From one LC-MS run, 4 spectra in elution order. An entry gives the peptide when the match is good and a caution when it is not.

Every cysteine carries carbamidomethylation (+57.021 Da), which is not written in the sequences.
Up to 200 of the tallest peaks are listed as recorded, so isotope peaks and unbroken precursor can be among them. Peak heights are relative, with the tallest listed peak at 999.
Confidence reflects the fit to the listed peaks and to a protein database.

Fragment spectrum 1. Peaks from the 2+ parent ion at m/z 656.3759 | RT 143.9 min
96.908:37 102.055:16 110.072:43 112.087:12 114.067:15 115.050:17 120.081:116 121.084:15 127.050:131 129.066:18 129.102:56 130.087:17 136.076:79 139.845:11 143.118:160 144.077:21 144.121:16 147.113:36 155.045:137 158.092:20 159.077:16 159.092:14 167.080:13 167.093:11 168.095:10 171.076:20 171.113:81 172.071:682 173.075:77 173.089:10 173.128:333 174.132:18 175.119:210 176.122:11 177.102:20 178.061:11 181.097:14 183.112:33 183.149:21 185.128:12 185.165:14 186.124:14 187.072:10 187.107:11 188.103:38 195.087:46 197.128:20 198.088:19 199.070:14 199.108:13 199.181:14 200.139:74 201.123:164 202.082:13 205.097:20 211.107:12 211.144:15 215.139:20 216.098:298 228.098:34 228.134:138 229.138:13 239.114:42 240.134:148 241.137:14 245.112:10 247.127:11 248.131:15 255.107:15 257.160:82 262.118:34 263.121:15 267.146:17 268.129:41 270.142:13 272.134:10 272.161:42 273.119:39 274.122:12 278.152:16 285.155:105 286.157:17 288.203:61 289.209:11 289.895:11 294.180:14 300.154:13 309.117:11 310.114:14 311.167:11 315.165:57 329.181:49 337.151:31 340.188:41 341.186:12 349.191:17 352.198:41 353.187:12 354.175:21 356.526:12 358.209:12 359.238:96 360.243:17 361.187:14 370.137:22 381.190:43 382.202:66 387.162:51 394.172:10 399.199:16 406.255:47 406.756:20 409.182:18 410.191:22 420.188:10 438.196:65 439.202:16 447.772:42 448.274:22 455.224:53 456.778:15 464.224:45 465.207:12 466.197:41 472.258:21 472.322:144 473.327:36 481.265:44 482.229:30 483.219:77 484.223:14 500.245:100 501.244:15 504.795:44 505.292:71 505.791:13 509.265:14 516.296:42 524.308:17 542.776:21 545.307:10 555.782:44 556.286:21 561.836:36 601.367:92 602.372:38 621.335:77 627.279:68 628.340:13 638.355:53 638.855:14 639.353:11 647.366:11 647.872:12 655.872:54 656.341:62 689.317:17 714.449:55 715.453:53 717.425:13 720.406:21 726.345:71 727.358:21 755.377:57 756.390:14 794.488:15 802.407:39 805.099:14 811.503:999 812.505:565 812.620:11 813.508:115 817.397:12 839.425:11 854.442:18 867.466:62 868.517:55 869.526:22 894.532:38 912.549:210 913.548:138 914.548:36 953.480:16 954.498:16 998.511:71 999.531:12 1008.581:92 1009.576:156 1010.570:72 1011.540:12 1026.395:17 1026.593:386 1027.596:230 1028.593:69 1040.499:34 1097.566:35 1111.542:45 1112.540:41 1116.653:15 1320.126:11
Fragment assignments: 102.055 is immonium E | 112.087 is immonium R-NH3 | 144.077 is a2 | 155.045 is b2-NH3 | 158.092 is y1-NH3 | 171.113 is internal-TP-CO | 172.071 is b2 | 173.075 is b2 13C | 175.119 is y1 | 176.122 is y1 13C | 181.097 is internal-TP-H2O | 183.149 is internal-PL-CO | 185.128 is internal-LA | 188.103 is internal-NT-CO | 198.088 is internal-NT-H2O | 199.108 is internal-TP | 200.139 is internal-NI-CO | 211.144 is internal-PL | 216.098 is internal-NT | 228.134 is internal-NI | 229.138 is internal-NI 13C | 257.160 is a3 | 267.146 is b3-H2O | 268.129 is b3-NH3 | 285.155 is b3 | 286.157 is b3 13C | 288.203 is y2 | 289.209 is y2 13C | 329.181 is internal-INT | 340.188 is internal-PLE | 359.238 is y3 | 360.243 is y3 13C | 381.190 is b4-H2O | 399.199 is b4 | 406.255 is y7++ | 406.756 is y7++ 13C | 447.772 is y8-H2O++ | 448.274 is y8-H2O++ 13C | 456.778 is y8++ | 472.322 is y4 | 473.327 is y4 13C | 483.219 is b5-NH3 | 484.223 is b5-NH3 13C | 500.245 is b5 | 501.244 is b5 13C | 504.795 is y9-H2O++ | 505.292 is y9-NH3++ | 505.791 is y9-NH3++ 13C | 524.308 is internal-PLELA | 601.367 is y5 | 602.372 is y5 13C | 647.366 is p-NH3++ | 647.872 is p-NH3++ 13C | 655.872 is p++ | 714.449 is y6 | 715.453 is y6 13C | 811.503 is y7 | 812.505 is y7 13C | 813.508 is y7 13C2 | 839.425 is b8 | 894.532 is y8-H2O | 912.549 is y8 | 913.548 is y8 13C | 914.548 is y8 13C2 | 1008.581 is y9-H2O | 1009.576 is y9-H2O 13C | 1010.570 is y9-H2O 13C2 | 1026.593 is y9 | 1027.596 is y9 13C | 1028.593 is y9 13C2
Leading candidate: GNINTPLELAIR at M+1 [0.99]

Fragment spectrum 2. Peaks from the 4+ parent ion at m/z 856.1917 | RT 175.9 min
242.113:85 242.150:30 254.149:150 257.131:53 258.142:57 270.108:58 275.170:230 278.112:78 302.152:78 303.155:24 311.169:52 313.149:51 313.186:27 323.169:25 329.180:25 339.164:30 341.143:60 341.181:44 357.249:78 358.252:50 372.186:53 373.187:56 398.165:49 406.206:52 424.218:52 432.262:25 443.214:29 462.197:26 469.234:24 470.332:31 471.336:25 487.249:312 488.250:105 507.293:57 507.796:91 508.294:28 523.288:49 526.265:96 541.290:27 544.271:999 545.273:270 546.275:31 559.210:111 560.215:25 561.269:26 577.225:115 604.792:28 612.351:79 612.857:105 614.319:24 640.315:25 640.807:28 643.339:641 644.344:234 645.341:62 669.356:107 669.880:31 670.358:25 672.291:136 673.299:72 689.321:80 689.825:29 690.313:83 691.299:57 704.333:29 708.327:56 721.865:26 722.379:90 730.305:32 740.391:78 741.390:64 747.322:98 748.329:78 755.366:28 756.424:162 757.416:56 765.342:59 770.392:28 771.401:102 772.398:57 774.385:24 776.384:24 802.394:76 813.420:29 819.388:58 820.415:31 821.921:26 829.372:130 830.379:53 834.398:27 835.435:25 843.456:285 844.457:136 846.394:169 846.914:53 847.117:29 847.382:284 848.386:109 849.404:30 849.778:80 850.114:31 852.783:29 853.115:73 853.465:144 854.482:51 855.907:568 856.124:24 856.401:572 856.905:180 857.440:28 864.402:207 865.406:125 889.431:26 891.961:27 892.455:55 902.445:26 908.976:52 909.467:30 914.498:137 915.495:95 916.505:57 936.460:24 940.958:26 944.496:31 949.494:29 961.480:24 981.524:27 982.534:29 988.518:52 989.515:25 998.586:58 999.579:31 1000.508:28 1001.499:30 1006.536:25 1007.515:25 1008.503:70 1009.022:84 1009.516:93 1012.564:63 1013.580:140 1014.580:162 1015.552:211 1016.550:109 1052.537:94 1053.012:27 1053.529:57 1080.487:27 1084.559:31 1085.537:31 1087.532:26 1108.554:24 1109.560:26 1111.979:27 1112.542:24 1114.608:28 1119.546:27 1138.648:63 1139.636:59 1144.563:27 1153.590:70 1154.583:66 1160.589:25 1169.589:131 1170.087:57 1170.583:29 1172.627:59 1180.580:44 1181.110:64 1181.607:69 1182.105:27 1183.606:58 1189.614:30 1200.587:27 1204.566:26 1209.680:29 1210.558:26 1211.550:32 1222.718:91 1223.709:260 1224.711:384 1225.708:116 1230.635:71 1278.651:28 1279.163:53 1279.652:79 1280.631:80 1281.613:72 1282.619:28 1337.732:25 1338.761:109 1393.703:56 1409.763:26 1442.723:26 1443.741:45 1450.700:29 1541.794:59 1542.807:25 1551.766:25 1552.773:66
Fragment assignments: 242.150 is internal-IQ | 254.149 is internal-GVP | 258.142 is y3-NH3 | 270.108 is internal-GPD | 275.170 is y3 | 278.112 is internal-YN | 313.186 is internal-AIQ | 341.143 is internal-GPDA | 341.181 is internal-PVGS | 372.186 is y4-H2O | 469.234 is y5-H2O | 487.249 is y5 | 488.250 is y5 13C | 526.265 is y6-H2O | 544.271 is y6 | 545.273 is y6 13C | 546.275 is y6 13C2 | 577.225 is b5-H2O | 643.339 is y7 | 644.344 is y7 13C | 690.313 is b6-H2O | 691.299 is b6-NH3 | 708.327 is b6 | 747.322 is b7-H2O | 748.329 is b7-H2O 13C | 756.424 is y8 | 765.342 is b7 | 843.456 is y9 | 844.457 is y9 13C | 846.394 is b8-H2O | 847.382 is b8-NH3 | 848.386 is b8-NH3 13C | 853.115 is y26+++ | 864.402 is b8 | 865.406 is b8 13C | 908.976 is y18++ | 914.498 is y10 | 915.495 is y10 13C | 916.505 is y10 13C2 | 944.496 is y19++ | 961.480 is b9 | 1000.508 is y20-NH3++ | 1009.022 is y20++ | 1009.516 is y20++ 13C | 1015.552 is y11 | 1016.550 is y11 13C | 1087.532 is b21-H2O++ | 1114.608 is y12 | 1181.110 is y24++ | 1181.607 is y24++ 13C | 1182.105 is y24++ 13C2 | 1204.566 is b12 | 1230.635 is y25++ | 1279.163 is y26++ | 1280.631 is b25-H2O++
Leading candidate: ETYNSLGVPVGSTVQ[Deamidated]AIQAM[Oxidation]KDVTASLVGPDAGK at M+1 [0.50] / ETYNSLGVPVGSTVQAIQAM[Oxidation]KDVTASLVGPDAGK at M+2 [0.30] / ETYNSLGVPVGSTVQAIQ[Deamidated]AM[Oxidation]KDVTASLVGPDAGK at M+1 [0.05]
The 1 Da shift has two readings: isotope or deamidation.

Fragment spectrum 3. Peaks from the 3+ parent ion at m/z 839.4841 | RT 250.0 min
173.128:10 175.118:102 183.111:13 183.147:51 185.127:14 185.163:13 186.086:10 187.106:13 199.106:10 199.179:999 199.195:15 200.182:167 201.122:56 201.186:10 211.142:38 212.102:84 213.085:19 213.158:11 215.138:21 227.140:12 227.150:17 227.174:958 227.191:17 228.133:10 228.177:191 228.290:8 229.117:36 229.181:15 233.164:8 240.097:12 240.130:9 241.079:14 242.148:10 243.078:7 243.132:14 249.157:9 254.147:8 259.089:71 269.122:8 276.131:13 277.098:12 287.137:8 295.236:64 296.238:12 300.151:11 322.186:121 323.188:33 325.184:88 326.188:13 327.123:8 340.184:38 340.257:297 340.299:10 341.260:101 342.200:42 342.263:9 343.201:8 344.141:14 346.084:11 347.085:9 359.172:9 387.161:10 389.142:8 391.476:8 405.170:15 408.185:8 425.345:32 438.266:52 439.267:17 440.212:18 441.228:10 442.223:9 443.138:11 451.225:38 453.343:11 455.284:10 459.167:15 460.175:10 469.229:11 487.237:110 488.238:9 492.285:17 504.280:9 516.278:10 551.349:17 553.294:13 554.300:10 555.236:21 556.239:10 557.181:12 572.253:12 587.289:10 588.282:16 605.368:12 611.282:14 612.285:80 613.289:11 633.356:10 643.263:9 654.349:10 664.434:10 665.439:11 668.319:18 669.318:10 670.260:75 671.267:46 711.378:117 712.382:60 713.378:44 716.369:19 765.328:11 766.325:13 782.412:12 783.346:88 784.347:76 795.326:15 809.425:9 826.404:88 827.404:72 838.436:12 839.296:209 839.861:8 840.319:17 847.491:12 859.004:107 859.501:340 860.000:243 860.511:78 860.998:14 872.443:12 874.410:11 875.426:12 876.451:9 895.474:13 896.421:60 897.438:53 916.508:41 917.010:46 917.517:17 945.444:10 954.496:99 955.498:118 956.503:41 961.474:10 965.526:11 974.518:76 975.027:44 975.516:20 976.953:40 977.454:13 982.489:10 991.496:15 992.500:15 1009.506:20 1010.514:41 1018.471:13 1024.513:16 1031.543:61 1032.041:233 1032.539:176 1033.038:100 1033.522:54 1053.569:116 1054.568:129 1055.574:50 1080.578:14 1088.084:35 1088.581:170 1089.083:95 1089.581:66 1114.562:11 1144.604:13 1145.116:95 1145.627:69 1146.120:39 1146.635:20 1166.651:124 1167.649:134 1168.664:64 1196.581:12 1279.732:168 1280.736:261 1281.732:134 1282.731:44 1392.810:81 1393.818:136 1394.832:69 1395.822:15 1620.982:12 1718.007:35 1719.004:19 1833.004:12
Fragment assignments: 175.118 is y1 | 185.163 is internal-LV-CO | 199.179 is a2 | 200.182 is a2 13C | 201.122 is internal-ID-CO | 201.186 is a2 13C2 | 212.102 is internal-PN | 213.085 is internal-DP | 213.158 is internal-LV | 215.138 is internal-LE-CO | 227.174 is b2 | 228.133 is internal-NL | 228.177 is b2 13C | 229.117 is internal-ID | 229.181 is b2 13C2 | 243.132 is internal-LE | 322.186 is y2 | 323.188 is y2 13C | 325.184 is internal-PNL | 326.188 is internal-PNL 13C | 340.257 is b3 | 341.260 is b3 13C | 342.200 is internal-LID | 342.263 is b3 13C2 | 343.201 is internal-LID 13C | 344.141 is internal-IDD | 346.084 is internal-DDD | 425.345 is a4 | 438.266 is internal-PNLI | 439.267 is internal-PNLI 13C | 440.212 is internal-DPNL | 443.138 is internal-DDDP | 451.225 is y3 | 453.343 is b4 | 455.284 is internal-LLID | 459.167 is internal-IDDD | 504.280 is internal-KDFL | 551.349 is internal-PNLIL | 664.434 is internal-PNLILL | 665.439 is internal-PNLILL 13C | 711.378 is y5 | 712.382 is y5 13C | 826.404 is y6 | 827.404 is y6 13C | 859.004 is y14++ | 859.501 is y14++ 13C | 860.000 is y14++ 13C2 | 895.474 is b8 | 916.508 is y15++ | 917.010 is y15++ 13C | 917.517 is y15++ 13C2 | 954.496 is y7 | 955.498 is y7 13C | 956.503 is y7 13C2 | 965.526 is y16-NH3++ | 991.496 is b9-H2O | 992.500 is b9-H2O 13C | 1009.506 is b9 | 1010.514 is b9 13C | 1031.543 is y17++ | 1032.041 is y17++ 13C | 1032.539 is y17++ 13C2 | 1033.038 is y17++ 13C3 | 1053.569 is y8 | 1054.568 is y8 13C | 1055.574 is y8 13C2 | 1088.084 is y18++ | 1088.581 is y18++ 13C | 1089.083 is y18++ 13C2 | 1089.581 is y18++ 13C3 | 1166.651 is y9 | 1167.649 is y9 13C | 1279.732 is y10 | 1280.736 is y10 13C | 1281.732 is y10 13C2 | 1282.731 is y10 13C3 | 1392.810 is y11 | 1393.818 is y11 13C | 1394.832 is y11 13C2
Leading candidate: LLLIDDDPNLILLVKDFLEFR at M+2 [0.65] / LLLIDDDPN[Deamidated]LILLVKDFLEFR at M+1 [0.35]
The 1 Da shift has two readings: isotope or deamidation.

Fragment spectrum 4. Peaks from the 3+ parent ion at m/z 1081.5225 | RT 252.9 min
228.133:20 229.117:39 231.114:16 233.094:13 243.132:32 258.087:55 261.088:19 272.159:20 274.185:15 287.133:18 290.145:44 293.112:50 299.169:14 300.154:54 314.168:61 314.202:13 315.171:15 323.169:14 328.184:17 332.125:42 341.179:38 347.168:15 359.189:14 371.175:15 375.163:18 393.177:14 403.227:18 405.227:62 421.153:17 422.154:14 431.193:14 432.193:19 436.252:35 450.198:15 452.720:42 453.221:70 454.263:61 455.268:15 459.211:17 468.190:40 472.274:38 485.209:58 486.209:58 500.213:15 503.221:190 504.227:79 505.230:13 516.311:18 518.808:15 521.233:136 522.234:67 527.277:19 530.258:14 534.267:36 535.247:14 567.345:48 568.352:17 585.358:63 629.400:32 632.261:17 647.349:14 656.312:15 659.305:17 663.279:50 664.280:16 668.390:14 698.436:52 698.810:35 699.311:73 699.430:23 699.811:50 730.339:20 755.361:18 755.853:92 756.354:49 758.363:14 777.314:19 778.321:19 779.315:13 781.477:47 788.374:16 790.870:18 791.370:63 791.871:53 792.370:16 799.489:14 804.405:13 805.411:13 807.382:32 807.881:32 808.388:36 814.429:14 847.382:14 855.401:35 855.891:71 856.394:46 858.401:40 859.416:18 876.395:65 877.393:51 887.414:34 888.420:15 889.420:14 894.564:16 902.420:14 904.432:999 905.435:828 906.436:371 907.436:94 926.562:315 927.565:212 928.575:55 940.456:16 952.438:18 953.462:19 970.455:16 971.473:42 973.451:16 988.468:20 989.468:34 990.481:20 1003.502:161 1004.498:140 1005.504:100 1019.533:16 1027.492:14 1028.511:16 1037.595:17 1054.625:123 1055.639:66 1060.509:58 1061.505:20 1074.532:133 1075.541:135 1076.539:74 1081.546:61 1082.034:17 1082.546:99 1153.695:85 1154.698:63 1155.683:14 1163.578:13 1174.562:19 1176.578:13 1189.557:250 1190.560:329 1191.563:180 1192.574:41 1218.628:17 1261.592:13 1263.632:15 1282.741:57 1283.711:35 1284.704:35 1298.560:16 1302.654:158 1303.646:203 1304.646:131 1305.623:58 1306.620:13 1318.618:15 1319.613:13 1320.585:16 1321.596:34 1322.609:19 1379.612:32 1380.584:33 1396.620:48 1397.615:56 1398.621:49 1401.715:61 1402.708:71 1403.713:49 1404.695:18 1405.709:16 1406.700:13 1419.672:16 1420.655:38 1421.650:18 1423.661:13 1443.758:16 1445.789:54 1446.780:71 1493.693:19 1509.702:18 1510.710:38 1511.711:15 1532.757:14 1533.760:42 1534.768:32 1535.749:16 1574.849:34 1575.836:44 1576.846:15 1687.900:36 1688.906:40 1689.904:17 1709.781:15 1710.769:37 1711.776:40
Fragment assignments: 229.117 is internal-ID | 231.114 is internal-MV | 233.094 is internal-EM-CO | 243.132 is internal-LE | 258.087 is internal-PC | 261.088 is internal-EM | 274.185 is y2 | 300.154 is internal-IDA | 314.168 is internal-LAE | 315.171 is internal-LAE 13C | 328.184 is internal-VID | 332.125 is internal-AEM | 371.175 is internal-PCI | 375.163 is b4-H2O | 393.177 is b4 | 405.227 is y3 | 421.153 is internal-PCY | 431.193 is internal-AEMV | 450.198 is b5 | 452.720 is y7++ | 453.221 is y7++ 13C | 500.213 is internal-PCIE | 503.221 is b6-H2O | 504.227 is b6-H2O 13C | 505.230 is b6-H2O 13C2 | 521.233 is b6 | 522.234 is b6 13C | 534.267 is y4 | 647.349 is y5 | 663.279 is internal-PCYLE | 664.280 is internal-PCYLE 13C | 758.363 is y13-NH3++ | 807.382 is y6 | 808.388 is y6 13C | 858.401 is y15-NH3++ | 887.414 is y7-NH3 | 888.420 is y7-NH3 13C | 889.420 is y7-NH3 13C2 | 904.432 is y7 | 905.435 is y7 13C | 906.436 is y7 13C2 | 907.436 is y7 13C3 | 1003.502 is y8 | 1004.498 is y8 13C | 1005.504 is y8 13C2 | 1074.532 is y9 | 1075.541 is y9 13C | 1076.539 is y9 13C2 | 1189.557 is y10 | 1190.560 is y10 13C | 1191.563 is y10 13C2 | 1192.574 is y10 13C3 | 1302.654 is y11 | 1303.646 is y11 13C | 1304.646 is y11 13C2 | 1396.620 is b13 | 1397.615 is b13 13C | 1398.621 is b13 13C2 | 1401.715 is y12 | 1402.708 is y12 13C | 1403.713 is y12 13C2 | 1509.702 is b14 | 1510.710 is b14 13C | 1511.711 is b14 13C2 | 1532.757 is y13 | 1533.760 is y13 13C | 1534.768 is y13 13C2 | 1709.781 is b16
Leading candidate: GTSFGAPCYLENVLAEMVIDAVPCIEMVR at M+1 [0.90]

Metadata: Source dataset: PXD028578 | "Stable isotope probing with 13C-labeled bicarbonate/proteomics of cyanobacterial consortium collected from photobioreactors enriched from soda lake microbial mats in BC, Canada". Protein digestion was performed with trypsin. Fragmentation was carried out by HCD, with Q Exactive as the instrument.